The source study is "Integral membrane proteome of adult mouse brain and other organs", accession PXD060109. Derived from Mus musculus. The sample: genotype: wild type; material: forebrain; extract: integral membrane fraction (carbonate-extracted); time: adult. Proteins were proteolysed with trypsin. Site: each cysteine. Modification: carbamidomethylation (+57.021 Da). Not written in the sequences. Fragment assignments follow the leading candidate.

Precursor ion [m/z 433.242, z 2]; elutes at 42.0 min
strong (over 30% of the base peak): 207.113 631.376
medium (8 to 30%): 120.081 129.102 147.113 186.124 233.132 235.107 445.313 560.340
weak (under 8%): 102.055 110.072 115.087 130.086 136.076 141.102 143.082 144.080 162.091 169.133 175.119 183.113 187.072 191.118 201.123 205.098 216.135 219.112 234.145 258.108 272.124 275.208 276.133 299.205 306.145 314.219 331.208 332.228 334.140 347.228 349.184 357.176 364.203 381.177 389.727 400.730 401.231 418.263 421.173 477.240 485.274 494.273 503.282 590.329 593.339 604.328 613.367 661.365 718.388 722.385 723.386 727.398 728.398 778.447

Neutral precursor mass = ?
864.469 Da, which is the difference m/z − 1.00728 multiplied by 2.

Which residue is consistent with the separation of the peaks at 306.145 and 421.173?
The peaks are 115.028 apart, matching aspartate (D) with residue mass 115.027.

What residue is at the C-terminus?
Residue: lysine (K).

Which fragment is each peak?
* 147.113 = y1 +K
* 275.208 = y2 +K
* 332.228 = y3 +G
* 445.313 = y4 +I
* 560.340 = y5 +D
* 631.376 = y6 +A
* 778.447 = y7 +F
* 389.727 = y7^2+
* 235.107 = b2 +SF
* 306.145 = b3 +A
* 421.173 = b4 +D
* 129.102 = y1-18
* 130.086 = y1-17
* 314.219 = y3-18
* 613.367 = y6-18
* 207.113 = a2
* 186.124 = int. GK
* 187.072 = int. AD
* 191.118 = int. FA-28
* 219.112 = int. FA
* 299.205 = int. IGK
* 334.140 = int. FAD
* 357.176 = int. ADIG
* 120.081 = immonium F

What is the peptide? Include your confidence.
SFADIGKK (confidence 0.99)

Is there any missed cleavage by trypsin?
Cleavage was missed after K7, for a total of 1.

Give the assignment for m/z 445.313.
That peak, m/z 445.313, is y4: the last 4 residues (IGKK), charge 1+.

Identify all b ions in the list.
b2, b3 and b4.

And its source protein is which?
Sodium-driven chloride bicarbonate exchanger (Slc4a10, Q5DTL9), residues 238 to 245 (not unique: other genes encoding it, 1).